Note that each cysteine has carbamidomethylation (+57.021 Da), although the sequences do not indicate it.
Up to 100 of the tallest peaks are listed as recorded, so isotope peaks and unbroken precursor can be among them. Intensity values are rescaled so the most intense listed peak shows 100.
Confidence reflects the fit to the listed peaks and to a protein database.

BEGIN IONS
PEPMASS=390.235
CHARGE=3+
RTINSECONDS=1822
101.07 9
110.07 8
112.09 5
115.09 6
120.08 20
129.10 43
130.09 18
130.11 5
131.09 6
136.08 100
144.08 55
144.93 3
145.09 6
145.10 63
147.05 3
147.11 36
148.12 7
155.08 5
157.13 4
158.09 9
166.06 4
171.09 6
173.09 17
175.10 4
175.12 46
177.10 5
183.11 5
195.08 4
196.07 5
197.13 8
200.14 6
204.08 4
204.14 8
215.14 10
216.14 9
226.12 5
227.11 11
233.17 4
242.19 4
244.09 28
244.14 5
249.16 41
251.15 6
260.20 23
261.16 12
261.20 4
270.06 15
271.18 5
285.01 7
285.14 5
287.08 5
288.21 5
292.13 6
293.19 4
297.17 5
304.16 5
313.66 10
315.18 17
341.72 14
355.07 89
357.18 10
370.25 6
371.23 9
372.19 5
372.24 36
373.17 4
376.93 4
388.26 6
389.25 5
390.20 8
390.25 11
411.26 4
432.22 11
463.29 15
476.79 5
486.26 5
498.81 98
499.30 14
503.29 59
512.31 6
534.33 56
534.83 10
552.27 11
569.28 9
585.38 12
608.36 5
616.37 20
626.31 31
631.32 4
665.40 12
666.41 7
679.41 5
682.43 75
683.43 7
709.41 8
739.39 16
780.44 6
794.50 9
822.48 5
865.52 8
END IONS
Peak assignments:
112.09	imm. R-NH3
145.10	a2
155.08	b2-H2O
158.09	y1-NH3
173.09	b2
175.12	y1
226.12	b3-H2O
244.14	b5 2+
271.18	y2-NH3
288.21	y2
293.19	y5 2+
297.17	int ASR-H2O
315.18	int ASR
341.72	y6 2+
411.26	y7-NH3 2+
463.29	y8 2+
498.81	y9 2+
499.30	y9 2+ isotope
534.33	y10 2+
534.83	y10 2+ isotope
585.38	y5
682.43	y6
683.43	y6 isotope
780.44	b8
Possible peptides: {"TAASRPPVTLR": 0.99}
Mods: none | Molecular formula: C50H89N17O15 | Calculated mass: 1167.6724 Da | Share of listed intensity explained: 33% | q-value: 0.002 | Observed mass: 1167.683 Da | Specificity: one end was not made by the enzyme | Order taken from the database: S4-R5, P7-V8

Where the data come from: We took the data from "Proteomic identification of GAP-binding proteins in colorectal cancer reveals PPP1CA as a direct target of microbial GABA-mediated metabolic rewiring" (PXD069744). The biological source of the sample is Homo sapiens. Recorded for this sample: strain: RKO; material: cell lysate; health: colorectal cancer; treatment: vehicle (DMSO). Enzymatic digestion was performed using trypsin. For these measurements the instrument was Orbitrap Fusion Lumos and fragmentation was done by HCD.